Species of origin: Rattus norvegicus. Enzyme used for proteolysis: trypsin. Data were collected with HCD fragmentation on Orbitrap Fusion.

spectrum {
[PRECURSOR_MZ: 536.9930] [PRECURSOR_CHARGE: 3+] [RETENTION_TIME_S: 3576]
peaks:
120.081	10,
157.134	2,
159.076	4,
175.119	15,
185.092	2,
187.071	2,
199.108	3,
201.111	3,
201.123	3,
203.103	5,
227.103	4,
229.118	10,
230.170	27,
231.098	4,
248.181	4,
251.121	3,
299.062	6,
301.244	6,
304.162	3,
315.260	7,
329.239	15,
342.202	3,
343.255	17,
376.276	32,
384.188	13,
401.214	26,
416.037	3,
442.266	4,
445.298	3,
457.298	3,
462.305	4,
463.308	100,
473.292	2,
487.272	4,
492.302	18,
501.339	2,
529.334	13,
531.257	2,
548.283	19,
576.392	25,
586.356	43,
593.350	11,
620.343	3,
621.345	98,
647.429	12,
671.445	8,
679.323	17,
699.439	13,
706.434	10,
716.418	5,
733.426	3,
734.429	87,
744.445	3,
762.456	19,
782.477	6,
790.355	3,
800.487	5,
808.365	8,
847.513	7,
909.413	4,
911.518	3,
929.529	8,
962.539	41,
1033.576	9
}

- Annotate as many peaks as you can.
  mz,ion
376.276,y1+
463.308,y2+
576.392,y3+
647.429,y4+
762.456,y5+
329.239,b1+
492.302,b2+
621.345,b3+
734.429,b4+
847.513,b5+
962.539,b6+
1033.576,b7+
445.298,y2-H2O+
744.445,y5-H2O+
716.418,b4-H2O+
301.244,a1+
593.350,a3+
706.434,a4+
159.076,internal-DA-CO
187.071,internal-DA
201.123,internal-LS
229.118,internal-ID
342.202,internal-LID
230.170,cleaved tag

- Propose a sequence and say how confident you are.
  1. (+229.16)-VYELIDALSK(+229.16) (0.99)

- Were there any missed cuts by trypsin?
  No missed sites.